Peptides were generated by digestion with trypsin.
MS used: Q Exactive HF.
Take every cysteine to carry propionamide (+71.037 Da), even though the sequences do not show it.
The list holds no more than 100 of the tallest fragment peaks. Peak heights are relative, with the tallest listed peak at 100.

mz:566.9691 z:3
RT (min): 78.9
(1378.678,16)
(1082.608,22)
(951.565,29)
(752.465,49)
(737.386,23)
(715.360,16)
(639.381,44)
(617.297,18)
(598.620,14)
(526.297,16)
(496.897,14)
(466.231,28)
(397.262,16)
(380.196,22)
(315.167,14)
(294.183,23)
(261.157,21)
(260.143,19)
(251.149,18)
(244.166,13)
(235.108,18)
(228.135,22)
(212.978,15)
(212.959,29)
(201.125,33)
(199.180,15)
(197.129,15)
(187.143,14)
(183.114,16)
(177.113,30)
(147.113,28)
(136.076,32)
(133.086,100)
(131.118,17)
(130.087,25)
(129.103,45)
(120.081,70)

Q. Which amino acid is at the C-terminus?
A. Lysine, K.

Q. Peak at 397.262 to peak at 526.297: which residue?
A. They sit 129.035 apart, and that matches glutamate (E) (residue mass 129.043).

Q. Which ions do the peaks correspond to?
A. 129.103 (y(1)-H2O), 130.087 (y(1)-NH3), 147.113 (y(1)), 260.143 (a(2)), 380.196 (int LEH), 397.262 (y(3)), 526.297 (y(4)), 617.297 (b(5)), 639.381 (y(5)), 752.465 (y(6)), 951.565 (y(8)), 1082.608 (y(9))

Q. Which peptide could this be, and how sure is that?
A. LCETVMAQILEHLK
Probability correct: 0.99

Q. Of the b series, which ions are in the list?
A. b5.

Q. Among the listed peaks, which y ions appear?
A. y1, y3, y4, y5, y6, y8 and y9.